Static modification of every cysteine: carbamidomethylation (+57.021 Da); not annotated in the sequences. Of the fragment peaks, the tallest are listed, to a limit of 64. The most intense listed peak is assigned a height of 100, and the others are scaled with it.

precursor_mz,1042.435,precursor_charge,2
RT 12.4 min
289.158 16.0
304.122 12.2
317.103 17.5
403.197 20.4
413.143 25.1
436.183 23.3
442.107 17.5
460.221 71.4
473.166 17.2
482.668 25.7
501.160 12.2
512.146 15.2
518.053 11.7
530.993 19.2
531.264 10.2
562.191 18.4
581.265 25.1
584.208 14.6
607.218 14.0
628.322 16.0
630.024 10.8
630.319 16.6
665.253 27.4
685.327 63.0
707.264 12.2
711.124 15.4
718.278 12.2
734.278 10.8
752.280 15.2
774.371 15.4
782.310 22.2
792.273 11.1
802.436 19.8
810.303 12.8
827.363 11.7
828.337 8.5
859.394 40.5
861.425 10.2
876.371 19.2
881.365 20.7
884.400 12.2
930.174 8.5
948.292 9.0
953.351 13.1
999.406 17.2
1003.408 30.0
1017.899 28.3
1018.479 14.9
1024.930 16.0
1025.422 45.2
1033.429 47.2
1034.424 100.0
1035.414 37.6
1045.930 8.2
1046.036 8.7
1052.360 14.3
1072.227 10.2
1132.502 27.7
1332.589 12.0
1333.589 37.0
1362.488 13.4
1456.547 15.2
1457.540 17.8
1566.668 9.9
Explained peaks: 289.158 = y3 +GGR | 403.197 = y4 +N | 460.221 = y5 +G | 531.264 = y6 +A | 628.322 = y7 +P | 685.327 = y8 +G | 859.394 = y10 +SS | 1332.589 = y16 | 1566.668 = y18 +FS | 827.363 = y19 2+ +S | 884.400 = y20 2+ +N | 317.103 = b3 +SND | 665.253 = b6 +NSF | 752.280 = b7 +S | 953.351 = b10 +GGS | 1456.547 = b16 | 413.143 = b4-H2O | 501.160 = b5-NH3 | 734.278 = b7-H2O | 792.273 = b8-NH3 | 1033.429 = precursor-H2O 2+ | 1457.540 = b16 iso1
First choice: SNDNSFSGGSNGTSSGPAGNGGR (0.99)
Formula: C79H122N30O37
Explained intensity: 37%
Bond coverage: 13 of 22
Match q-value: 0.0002
Source protein: Glycine-rich domain-containing protein (33, Q9B088)
Position in protein: 219-241
Observed mass: 2082.855 Da

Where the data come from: Sample origin: Mycobacterium phage Bxb1. The sample: material: purified phage particles; extract: SDS lysate, S-trap tryptic digest. The digestion used trypsin. These spectra were measured on timsTOF Pro 2.